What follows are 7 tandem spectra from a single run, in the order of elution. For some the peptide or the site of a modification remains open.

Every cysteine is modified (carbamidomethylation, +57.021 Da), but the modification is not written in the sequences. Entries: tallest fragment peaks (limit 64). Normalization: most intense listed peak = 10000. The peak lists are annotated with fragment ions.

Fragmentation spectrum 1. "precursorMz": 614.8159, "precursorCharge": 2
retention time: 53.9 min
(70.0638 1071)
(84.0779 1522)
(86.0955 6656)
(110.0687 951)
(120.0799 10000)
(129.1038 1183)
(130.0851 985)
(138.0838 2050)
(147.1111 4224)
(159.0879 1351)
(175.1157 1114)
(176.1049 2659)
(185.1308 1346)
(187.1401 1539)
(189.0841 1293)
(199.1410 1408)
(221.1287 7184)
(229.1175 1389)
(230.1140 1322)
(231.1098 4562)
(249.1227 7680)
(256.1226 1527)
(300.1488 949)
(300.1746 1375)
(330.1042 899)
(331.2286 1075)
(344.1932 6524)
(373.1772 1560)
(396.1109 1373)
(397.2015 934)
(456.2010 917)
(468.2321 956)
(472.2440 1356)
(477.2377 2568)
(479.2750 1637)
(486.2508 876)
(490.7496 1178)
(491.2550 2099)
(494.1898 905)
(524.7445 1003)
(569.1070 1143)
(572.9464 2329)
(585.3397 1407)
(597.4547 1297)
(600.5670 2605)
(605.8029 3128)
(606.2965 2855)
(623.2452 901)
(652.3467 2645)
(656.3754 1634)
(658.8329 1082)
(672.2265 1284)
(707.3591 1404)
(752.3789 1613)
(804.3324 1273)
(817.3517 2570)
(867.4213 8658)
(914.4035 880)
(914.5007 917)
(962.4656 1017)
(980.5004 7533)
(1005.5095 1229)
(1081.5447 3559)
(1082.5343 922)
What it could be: no peptide assigned

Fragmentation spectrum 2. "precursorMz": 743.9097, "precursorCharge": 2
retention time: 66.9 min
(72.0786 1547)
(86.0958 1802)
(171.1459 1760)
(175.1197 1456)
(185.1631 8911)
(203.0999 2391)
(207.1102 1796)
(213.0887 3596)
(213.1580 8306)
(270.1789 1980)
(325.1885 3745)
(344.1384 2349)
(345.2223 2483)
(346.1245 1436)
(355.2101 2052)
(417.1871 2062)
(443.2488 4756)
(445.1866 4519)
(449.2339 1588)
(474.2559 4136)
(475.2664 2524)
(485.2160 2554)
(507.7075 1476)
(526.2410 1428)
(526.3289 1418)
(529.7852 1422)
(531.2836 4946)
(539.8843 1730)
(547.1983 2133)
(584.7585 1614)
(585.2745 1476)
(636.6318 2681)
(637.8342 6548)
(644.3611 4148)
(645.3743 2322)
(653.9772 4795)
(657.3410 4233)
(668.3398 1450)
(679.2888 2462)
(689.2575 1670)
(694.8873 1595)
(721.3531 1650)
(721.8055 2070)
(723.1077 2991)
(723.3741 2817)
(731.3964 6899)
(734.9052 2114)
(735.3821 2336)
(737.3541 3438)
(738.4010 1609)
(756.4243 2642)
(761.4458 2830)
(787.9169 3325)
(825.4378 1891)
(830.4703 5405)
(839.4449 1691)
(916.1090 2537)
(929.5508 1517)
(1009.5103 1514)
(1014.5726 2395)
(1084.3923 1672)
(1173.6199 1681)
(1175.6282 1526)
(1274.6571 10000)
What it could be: no peptide assigned

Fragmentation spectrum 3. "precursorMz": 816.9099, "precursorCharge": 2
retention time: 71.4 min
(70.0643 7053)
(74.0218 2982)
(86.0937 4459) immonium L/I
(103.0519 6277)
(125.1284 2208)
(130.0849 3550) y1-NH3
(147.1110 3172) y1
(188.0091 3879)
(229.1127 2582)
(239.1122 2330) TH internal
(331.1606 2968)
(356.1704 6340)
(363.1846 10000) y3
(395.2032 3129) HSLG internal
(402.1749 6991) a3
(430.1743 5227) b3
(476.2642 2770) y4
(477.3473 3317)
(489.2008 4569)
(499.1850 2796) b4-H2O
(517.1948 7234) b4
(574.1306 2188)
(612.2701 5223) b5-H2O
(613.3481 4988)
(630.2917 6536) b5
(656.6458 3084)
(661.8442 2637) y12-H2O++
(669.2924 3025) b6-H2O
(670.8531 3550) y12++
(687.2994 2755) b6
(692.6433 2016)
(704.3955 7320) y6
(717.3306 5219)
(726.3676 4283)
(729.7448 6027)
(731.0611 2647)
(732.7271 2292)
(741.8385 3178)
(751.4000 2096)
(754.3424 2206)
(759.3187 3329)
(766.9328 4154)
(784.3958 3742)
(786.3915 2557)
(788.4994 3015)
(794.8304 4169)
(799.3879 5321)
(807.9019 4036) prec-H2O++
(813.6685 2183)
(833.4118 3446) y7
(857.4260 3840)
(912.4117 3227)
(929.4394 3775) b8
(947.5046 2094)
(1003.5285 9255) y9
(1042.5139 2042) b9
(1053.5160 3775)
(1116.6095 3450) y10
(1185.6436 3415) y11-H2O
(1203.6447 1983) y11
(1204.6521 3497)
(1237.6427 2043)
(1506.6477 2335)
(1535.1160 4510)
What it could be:
- [Formyl]-YTHSLGLELDLSEK (0.75)
- YT[Formyl]HSLGLELDLSEK (0.10)
The fragments leave the site open.

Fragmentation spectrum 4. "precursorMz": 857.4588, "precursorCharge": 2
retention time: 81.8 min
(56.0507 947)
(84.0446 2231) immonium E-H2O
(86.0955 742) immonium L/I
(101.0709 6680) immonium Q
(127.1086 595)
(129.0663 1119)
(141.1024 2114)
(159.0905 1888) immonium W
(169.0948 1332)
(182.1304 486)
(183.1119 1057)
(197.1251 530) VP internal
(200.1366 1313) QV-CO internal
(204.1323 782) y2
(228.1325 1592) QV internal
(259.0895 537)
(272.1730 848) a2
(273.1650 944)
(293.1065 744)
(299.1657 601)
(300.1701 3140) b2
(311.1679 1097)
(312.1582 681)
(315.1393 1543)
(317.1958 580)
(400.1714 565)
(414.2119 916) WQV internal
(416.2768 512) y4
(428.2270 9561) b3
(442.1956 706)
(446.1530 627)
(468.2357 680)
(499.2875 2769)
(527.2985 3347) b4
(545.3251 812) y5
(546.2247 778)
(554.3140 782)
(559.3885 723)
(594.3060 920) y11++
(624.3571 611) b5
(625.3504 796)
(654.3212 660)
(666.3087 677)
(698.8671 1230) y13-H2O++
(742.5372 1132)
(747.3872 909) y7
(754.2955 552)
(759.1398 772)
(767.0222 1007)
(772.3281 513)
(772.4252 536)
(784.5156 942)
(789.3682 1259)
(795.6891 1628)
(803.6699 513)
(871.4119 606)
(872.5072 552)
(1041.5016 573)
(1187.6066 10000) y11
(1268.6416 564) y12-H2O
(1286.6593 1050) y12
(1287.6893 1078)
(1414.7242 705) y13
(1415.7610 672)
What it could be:
- LWQVPETLSDEVLGK (0.75)

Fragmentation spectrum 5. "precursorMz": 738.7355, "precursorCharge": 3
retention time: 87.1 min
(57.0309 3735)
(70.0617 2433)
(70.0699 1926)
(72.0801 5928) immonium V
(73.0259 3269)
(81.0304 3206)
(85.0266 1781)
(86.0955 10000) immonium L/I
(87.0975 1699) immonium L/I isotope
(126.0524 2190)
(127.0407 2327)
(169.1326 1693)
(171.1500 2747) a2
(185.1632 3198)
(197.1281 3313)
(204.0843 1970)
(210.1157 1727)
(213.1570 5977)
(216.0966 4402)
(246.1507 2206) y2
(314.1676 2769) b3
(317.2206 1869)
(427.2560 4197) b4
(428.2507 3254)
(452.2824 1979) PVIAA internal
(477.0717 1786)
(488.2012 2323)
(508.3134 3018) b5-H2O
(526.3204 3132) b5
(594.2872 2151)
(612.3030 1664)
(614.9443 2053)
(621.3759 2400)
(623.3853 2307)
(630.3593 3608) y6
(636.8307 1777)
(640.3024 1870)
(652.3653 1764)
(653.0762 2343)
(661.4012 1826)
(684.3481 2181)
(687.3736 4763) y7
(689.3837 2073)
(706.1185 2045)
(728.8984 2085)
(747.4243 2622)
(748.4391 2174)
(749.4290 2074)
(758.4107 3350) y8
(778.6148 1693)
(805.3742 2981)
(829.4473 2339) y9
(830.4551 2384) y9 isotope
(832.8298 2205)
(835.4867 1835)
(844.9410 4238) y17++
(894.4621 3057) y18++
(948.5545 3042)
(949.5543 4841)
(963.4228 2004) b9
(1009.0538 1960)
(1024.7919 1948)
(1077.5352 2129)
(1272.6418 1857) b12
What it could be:
- VVDLVGDQDIPVIAAGGIVDAR + a sodium ion in place of a proton (+21.982 Da) (site open) (0.40)

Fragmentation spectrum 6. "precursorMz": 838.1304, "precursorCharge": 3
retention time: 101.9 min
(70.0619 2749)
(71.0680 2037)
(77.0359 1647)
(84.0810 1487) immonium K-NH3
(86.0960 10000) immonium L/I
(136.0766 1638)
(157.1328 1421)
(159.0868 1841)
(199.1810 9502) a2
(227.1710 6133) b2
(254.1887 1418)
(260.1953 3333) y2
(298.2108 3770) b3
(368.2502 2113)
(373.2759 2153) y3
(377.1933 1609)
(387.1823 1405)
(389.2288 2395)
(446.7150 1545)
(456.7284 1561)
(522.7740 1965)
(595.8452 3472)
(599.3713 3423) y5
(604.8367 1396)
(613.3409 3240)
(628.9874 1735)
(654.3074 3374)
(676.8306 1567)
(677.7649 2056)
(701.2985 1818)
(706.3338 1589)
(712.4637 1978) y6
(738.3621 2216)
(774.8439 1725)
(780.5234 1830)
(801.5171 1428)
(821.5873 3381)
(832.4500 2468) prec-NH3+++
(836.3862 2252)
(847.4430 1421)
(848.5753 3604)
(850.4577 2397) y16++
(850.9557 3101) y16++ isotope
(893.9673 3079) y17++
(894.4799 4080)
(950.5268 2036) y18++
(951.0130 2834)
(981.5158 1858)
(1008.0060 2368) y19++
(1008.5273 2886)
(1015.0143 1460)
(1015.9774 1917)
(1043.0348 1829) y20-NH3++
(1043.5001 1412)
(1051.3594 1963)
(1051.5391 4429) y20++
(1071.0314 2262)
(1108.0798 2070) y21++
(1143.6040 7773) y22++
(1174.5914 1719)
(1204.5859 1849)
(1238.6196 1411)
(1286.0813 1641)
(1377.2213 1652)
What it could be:
- IIAISDISGAINNPNGIDIPELLK, carrying a sodium ion in place of a proton (+21.982 Da) at an undetermined site (0.40)

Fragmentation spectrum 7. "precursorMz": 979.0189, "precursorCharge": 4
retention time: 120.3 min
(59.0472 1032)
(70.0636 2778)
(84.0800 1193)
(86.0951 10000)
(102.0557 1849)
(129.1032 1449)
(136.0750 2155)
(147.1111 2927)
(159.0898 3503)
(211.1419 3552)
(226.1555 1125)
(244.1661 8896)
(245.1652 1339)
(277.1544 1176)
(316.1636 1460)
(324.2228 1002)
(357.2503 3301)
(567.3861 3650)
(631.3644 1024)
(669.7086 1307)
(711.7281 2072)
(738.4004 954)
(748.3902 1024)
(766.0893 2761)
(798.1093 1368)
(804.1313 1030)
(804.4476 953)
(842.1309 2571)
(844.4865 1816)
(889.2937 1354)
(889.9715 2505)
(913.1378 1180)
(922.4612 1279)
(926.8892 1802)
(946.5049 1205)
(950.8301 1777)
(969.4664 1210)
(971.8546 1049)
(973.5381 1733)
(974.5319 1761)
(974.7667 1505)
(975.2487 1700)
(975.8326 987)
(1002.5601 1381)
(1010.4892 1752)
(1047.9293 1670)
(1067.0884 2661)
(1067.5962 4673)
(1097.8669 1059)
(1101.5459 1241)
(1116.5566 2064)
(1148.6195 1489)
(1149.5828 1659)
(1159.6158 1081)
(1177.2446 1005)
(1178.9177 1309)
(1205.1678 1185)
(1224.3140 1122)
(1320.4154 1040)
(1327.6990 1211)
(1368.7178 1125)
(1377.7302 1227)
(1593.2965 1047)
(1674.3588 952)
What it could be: unidentified

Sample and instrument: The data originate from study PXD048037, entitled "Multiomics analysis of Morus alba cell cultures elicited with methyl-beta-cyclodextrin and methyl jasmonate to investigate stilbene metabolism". Sample organism: Morus alba. Experimental condition: material: suspension culture cells; extract: total protein, phenol extraction, tryptic digest; time: 48 h. The protease here was trypsin. The peptide ions were fragmented by CID; the mass spectrometer was 6550 iFunnel Q-TOF LC/MS.